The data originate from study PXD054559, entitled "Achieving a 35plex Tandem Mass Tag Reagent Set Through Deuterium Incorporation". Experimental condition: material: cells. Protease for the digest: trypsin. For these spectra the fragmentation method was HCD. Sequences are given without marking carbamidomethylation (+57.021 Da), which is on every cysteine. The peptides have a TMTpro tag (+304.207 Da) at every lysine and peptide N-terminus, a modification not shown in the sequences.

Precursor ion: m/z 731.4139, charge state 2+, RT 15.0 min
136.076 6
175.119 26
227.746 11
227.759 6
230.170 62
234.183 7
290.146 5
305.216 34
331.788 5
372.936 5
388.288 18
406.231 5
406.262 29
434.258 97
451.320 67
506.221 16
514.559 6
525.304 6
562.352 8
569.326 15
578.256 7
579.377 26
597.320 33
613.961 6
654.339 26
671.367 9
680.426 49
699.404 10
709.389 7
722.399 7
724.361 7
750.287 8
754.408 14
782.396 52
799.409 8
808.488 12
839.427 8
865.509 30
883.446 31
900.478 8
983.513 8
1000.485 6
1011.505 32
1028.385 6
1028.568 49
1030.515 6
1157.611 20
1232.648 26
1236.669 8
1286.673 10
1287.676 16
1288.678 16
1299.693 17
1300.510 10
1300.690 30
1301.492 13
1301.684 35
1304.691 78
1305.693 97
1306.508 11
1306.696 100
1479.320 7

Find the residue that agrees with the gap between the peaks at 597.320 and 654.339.
A residue mass of 57.021, that of glycine (G), matches the observed gap of 57.019.

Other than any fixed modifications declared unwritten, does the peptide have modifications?
Modifications to report: none.

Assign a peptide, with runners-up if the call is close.
EYGQTQK
Certainty: firm

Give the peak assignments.
b1 (434.258) | y1 (451.320) | b4 (782.396) | y3 (680.426) | y6 (1028.568) | whole tag (305.216) | b2 (597.320) | b6 (1011.505) | b5 (883.446) | y5 (865.509) | a1 (406.262) | y2 (579.377) | b3 (654.339) | a2 (569.326) | a4 (754.408) | y4 (808.488) | y2-NH3 (562.352) | a6 (983.513) | p-H2O++ (722.399) | immonium Y (136.076)

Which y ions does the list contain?
y1, y2, y3, y4, y5 and y6.

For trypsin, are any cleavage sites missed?
It has none.

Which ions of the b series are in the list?
b1, b2, b3, b4, b5 and b6.